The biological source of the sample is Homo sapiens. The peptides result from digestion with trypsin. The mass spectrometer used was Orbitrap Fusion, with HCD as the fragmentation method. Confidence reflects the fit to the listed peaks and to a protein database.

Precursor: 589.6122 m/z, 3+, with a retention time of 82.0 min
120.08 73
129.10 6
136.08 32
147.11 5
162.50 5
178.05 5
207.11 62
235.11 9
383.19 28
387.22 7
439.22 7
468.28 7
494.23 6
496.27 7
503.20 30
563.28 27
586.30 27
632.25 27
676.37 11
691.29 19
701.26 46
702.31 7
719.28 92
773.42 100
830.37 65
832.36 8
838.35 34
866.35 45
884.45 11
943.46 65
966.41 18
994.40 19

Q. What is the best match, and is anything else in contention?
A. RAC[Carbamidomethyl]DESFQPLGDIMK (0.99)

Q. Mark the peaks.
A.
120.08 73 F immonium
129.10 6 y_1-H2O
136.08 32 unassigned
147.11 5 y_1
162.50 5 unassigned
178.05 5 unassigned
207.11 62 internal SF-CO
235.11 9 internal SF
383.19 28 internal PLGD
387.22 7 y_7++
439.22 7 unassigned
468.28 7 unassigned
494.23 6 unassigned
496.27 7 internal PLGDI
503.20 30 b_4
563.28 27 y_5
586.30 27 unassigned
632.25 27 b_5
676.37 11 y_6
691.29 19 a_6
701.26 46 b_6-H2O
702.31 7 unassigned
719.28 92 b_6
773.42 100 y_7
830.37 65 unassigned
832.36 8 unassigned
838.35 34 a_7
866.35 45 b_7
884.45 11 y_8-NH3
943.46 65 unassigned
966.41 18 a_8
994.40 19 b_8

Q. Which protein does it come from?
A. GRB10-interacting GYF protein 2 (GIGYF2, Q6Y7W6), residues 571 to 585.

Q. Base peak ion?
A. The ion y_7 accounts for m/z 773.42: the last 7 residues (PLGDIMK), charge 1+.